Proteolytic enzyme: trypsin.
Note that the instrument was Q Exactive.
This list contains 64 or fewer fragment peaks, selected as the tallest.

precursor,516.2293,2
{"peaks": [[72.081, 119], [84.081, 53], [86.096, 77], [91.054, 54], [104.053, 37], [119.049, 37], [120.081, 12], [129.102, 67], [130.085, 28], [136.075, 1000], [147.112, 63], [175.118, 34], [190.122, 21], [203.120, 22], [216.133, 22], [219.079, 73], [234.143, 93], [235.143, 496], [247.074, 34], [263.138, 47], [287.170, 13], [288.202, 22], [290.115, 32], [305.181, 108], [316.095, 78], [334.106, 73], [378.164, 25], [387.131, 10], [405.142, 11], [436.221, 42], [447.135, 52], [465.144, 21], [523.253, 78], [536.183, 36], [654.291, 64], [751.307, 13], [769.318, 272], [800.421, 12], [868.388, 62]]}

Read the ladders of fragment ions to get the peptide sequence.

Precursor neutral mass is 1030.444 Da (m/z 516.2293, charge state 2+).

Stepping through the y ions from the C-terminus, beginning from water plus a proton (19.018):
y1 147.112: +128.094 = K
y2 234.143: +87.031 = S
y3 305.181: +71.038 = A
y4 436.221: +131.040 = M
y5 523.253: +87.032 = S
y6 654.291: +131.038 = M
y7 769.318: +115.027 = D
y8 868.388: +99.070 = V
End of the y ladder to MH+: 163.06 = Y

The b series goes from the N-terminus, and its starting value is a proton (1.007):
b2 263.138: +262.131 = possibly V + Y (order not shown)
b3 378.164: +115.026 = D

The matched peptide reads YVDMSMASK and has a calculated mass of 1030.446 Da.

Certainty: 99%
Assigned peaks:
72.081: immonium V
84.081: immonium K-NH3
104.053: immonium M
129.102: y1-H2O
130.085: y1-NH3
136.075: immonium Y
147.112: y1
216.133: y2-H2O
219.079: internal-MS
234.143: y2
235.143: a2
247.074: internal-DM
263.138: b2
287.170: y3-H2O
290.115: internal-SMA
305.181: y3
316.095: internal-DMS-H2O
334.106: internal-DMS
378.164: b3
436.221: y4
465.144: internal-DMSM
523.253: y5
654.291: y6
751.307: y7-H2O
769.318: y7
868.388: y8